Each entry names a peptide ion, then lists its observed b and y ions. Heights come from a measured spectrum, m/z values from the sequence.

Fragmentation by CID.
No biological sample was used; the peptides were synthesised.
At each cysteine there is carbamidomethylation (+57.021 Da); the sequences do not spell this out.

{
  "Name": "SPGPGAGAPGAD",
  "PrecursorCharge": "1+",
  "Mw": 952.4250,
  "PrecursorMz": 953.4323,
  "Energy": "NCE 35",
  "mzs": [339.166, 359.156, 396.188, 430.193, 467.225, 487.215, 524.246, 558.252, 595.283, 615.273, 692.336, 712.326, 749.358, 769.348, 820.395, 866.400],
  "intensities": [1, 23, 1, 4, 6, 1, 5, 1, 56, 1, 2, 21, 4, 100, 21, 6],
  "assignment": ["b(4)", "y(4)", "b(5)", "y(5)", "b(6)", "y(6)", "b(7)", "y(7)", "b(8)", "y(8)", "b(9)", "y(9)", "b(10)", "y(10)", "b(11)", "y(11)"]
}

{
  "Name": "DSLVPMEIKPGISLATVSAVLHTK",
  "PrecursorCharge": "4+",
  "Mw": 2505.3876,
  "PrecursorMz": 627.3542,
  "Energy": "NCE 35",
  "mzs": [203.066, 248.160, 252.485, 285.508, 299.190, 316.150, 319.191, 334.708, 378.224, 380.564, 385.219, 409.575, 415.219, 427.758, 447.270, 466.277, 478.282, 498.303, 498.628, 512.271, 513.801, 541.326, 555.797, 570.343, 579.021, 584.308, 597.372, 613.859, 665.715, 668.409, 670.401, 684.366, 740.908, 747.438, 753.752, 755.441, 768.784, 772.355, 776.426, 797.794, 811.485, 826.950, 854.509, 868.027, 885.439, 920.000, 955.519, 955.557, 998.069, 1005.053, 1013.534, 1026.594, 1046.595, 1061.595, 1110.586, 1130.125, 1139.678, 1167.608, 1226.710, 1367.724, 1493.869],
  "intensities": [3, 1, 1, 1, 3, 16, 1, 1, 1, 1, 1, 1, 20, 1, 1, 1, 1, 2, 2, 1, 1, 2, 1, 1, 2, 1, 1, 2, 2, 1, 1, 1, 1, 6, 1, 3, 100, 1, 1, 1, 1, 1, 1, 2, 1, 1, 1, 1, 1, 1, 1, 1, 1, 1, 1, 1, 1, 1, 1, 1, 1],
  "assignment": ["b(2)", "y(2)", "y(7)+++", "y(8)+++", "y(5)++", "b(3)", "y(9)+++", "y(6)++", "y(7)++", "y(11)+++", "y(3)", "y(12)+++", "b(4)", "y(8)++", "y(13)+++", "y(14)+++", "y(9)++", "y(4)", "y(15)+++", "b(5)", "y(10)++", "y(16)+++", "b(10)++", "y(11)++", "y(17)+++", "b(11)++", "y(5)", "y(12)++", "y(19)+++", "y(6)", "y(13)++", "b(13)++", "b(14)++", "y(15)++", "b(22)+++", "y(7)", "y(22)+++", "b(7)", "b(15)++", "y(23)+++", "y(16)++", "b(16)++", "y(8)", "y(17)++", "b(8)", "b(18)++", "b(19)++", "y(9)", "y(19)++", "b(20)++", "b(9)", "y(10)", "y(20)++", "b(21)++", "b(10)", "b(22)++", "y(11)", "b(11)", "y(12)", "b(13)", "y(15)"]
}

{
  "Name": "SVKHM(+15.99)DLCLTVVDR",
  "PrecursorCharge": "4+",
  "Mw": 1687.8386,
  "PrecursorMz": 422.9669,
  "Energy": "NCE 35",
  "mzs": [145.577, 151.425, 158.105, 175.119, 187.108, 195.111, 200.437, 226.634, 244.645, 276.474, 290.146, 295.169, 300.152, 315.203, 329.818, 351.711, 357.666, 367.512, 389.214, 401.195, 414.208, 434.218, 452.262, 458.888, 467.241, 488.268, 488.283, 494.223, 501.587, 505.583, 534.609, 550.765, 589.330, 599.297, 601.289, 619.299, 650.823, 700.357, 702.414, 714.324, 801.411, 827.408],
  "intensities": [1, 1, 1, 3, 2, 5, 1, 1, 10, 1, 9, 4, 1, 1, 2, 1, 2, 2, 48, 100, 36, 9, 2, 1, 4, 44, 44, 19, 2, 2, 8, 25, 6, 2, 32, 1, 16, 1, 1, 1, 1, 1],
  "assignment": ["y(2)++", "b(4)+++", "b(3)++", "y(1)", "b(2)", "y(3)++", "b(5)+++", "b(4)++", "y(4)++", "b(7)+++", "y(2)", "y(5)++", "b(5)++", "b(3)", "b(8)+++", "y(6)++", "b(6)++", "b(9)+++", "y(3)", "b(10)+++", "b(7)++", "b(11)+++", "b(4)", "y(11)+++", "b(12)+++", "y(8)++", "y(4)", "b(8)++", "y(12)+++", "b(13)+++", "y(13)+++", "b(9)++", "y(5)", "b(5)", "b(10)++", "y(10)++", "b(11)++", "b(12)++", "y(6)", "b(6)", "y(13)++", "b(7)"]
}